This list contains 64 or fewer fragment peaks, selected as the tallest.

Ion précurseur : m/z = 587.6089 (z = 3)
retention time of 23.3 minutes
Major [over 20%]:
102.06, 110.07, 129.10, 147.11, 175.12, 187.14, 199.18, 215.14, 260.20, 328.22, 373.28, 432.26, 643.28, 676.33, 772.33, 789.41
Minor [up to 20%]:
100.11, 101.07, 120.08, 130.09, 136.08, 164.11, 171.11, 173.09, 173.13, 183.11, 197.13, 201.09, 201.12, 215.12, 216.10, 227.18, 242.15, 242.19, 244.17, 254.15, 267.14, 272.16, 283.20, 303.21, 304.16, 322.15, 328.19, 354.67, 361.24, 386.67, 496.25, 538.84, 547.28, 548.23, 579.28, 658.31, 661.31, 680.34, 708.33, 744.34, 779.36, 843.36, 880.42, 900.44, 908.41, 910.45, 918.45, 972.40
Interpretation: [Gln->pyro-Glu]-QVREM[Oxidation]EAELEDERK
Match confidence: 99%
Chemical formula: C71H117N21O29S | Calculated monoisotopic mass: 1759.8047 Da | Intensity explained: 42% | Cleavages seen: 10 of 13 | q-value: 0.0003 | Order not shown by the fragments: Q1-E4
Peak annotations: 101.07 -> Q immonium, 102.06 -> E immonium, 129.10 -> y1-H2O, 130.09 -> y1-NH3, 147.11 -> y1, 183.11 -> a2, 303.21 -> y2, 322.15 -> b5(2+), 386.67 -> b6(2+), 432.26 -> y3, 496.25 -> b4, 547.28 -> y4, 579.28 -> b5-CH4SO, 643.28 -> b5, 658.31 -> y5-H2O, 676.33 -> y5, 708.33 -> b6-CH4SO, 744.34 -> a6, 772.33 -> b6, 789.41 -> y6, 843.36 -> b7, 900.44 -> y7-H2O, 908.41 -> b8-CH4SO, 918.45 -> y7, 972.40 -> b8

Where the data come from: Taxon: Mus musculus. The proteins were cleaved with trypsin. Mass spectrometer Q Exactive HF, fragmentation HCD.